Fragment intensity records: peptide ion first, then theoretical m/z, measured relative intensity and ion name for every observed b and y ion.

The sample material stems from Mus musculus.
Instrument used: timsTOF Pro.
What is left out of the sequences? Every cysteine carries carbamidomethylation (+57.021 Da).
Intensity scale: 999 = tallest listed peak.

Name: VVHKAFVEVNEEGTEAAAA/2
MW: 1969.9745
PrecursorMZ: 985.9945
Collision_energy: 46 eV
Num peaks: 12
336.20 999 b3
432.21 999 y5
533.26 946 y6
535.34 543 b5
590.28 438 y7
682.40 158 b6
719.32 999 y8
781.47 403 b7
848.36 473 y9
910.51 666 b8
962.41 754 y10
1009.58 824 b9

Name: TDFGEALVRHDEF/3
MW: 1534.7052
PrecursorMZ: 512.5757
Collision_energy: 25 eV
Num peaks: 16
295.13 59 y2
410.16 240 y3
493.76 182 y8^2
547.21 134 y4
558.28 280 y9^2
563.79 235 b10^2
586.79 481 y10^2
621.30 190 b11^2
660.32 999 y11^2
685.82 184 b12^2
703.32 369 y5
717.84 599 y12^2
734.34 264 b7
802.38 190 y6
915.47 310 y7
986.51 29 y8

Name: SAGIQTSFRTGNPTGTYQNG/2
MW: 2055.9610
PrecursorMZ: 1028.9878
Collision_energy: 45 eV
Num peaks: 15
318.14 466 y3
329.18 276 b4
457.24 116 b5
481.20 570 y4
558.29 999 b6
582.25 398 y5
639.27 405 y6
645.32 147 b7
740.32 337 y7
792.39 325 b8
837.37 864 y8
948.49 496 b9
951.42 276 y9
1008.44 270 y10
1049.54 300 b10

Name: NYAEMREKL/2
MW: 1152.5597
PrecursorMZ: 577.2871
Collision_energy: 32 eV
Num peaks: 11
349.15 175 b3
389.24 162 y3
478.19 149 b4
545.34 177 y4
676.38 579 y5
765.33 151 b6
805.42 644 y6
876.46 999 y7
894.38 130 b7
1022.47 50 b8
1039.52 91 y8

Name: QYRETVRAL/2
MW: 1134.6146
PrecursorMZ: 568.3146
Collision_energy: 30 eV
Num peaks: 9
359.24 531 y3
448.23 372 b3
458.31 489 y4
559.36 670 y5
577.27 638 b4
678.32 617 b5
688.40 999 y6
777.39 531 b6
844.50 584 y7

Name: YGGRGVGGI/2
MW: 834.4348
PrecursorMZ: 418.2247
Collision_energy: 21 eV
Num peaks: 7
402.23 209 y5
434.21 62 b4
590.30 59 b6
615.36 397 y7
647.33 203 b7
672.38 999 y8
704.35 534 b8

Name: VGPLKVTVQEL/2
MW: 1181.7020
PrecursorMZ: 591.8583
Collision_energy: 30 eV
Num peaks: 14
367.23 710 b4
389.20 766 y3
488.27 611 y4
495.33 866 b5
589.32 666 y5
594.40 577 b6
695.45 466 b7
794.51 744 b8
816.48 699 y7
922.57 710 b9
929.57 389 y8
1026.62 999 y9
1051.61 444 b10
1083.64 389 y10

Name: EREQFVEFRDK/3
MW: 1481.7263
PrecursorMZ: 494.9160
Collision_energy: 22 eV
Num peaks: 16
347.68 294 y5^2
397.21 99 y6^2
415.19 190 b3
418.24 398 y3
459.72 420 b7^2
470.75 260 y7^2
543.25 679 b4
565.31 324 y4
611.30 108 b9^2
668.82 368 b10^2
677.35 255 y10^2
690.32 696 b5
694.35 999 y5
789.39 303 b6
793.42 203 y6
918.43 199 b7

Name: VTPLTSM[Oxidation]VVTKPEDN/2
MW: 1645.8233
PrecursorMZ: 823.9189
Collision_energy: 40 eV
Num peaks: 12
474.18 999 y4
512.31 322 b5
599.34 245 b6
602.28 277 y5
703.33 593 y6
746.38 155 b7
802.39 116 y7
845.44 528 b8
901.46 748 y8
944.51 174 b9
1045.56 264 b10
1048.50 239 y9

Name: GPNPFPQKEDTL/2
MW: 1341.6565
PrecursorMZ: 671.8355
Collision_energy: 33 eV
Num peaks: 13
348.18 97 y3
366.18 143 b4
477.22 118 y4
513.25 474 b5
605.31 288 y5
610.30 48 b6
733.37 151 y6
738.36 97 b7
830.43 999 y7
866.45 97 b8
977.49 215 y8
995.49 172 b9
1074.55 238 y9

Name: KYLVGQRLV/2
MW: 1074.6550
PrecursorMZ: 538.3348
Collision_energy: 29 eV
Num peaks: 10
387.27 165 y3
405.25 330 b3
504.32 319 b4
515.33 151 y4
561.34 219 b5
572.35 610 y5
671.42 635 y6
784.50 999 y7
947.57 572 y8
958.58 173 b8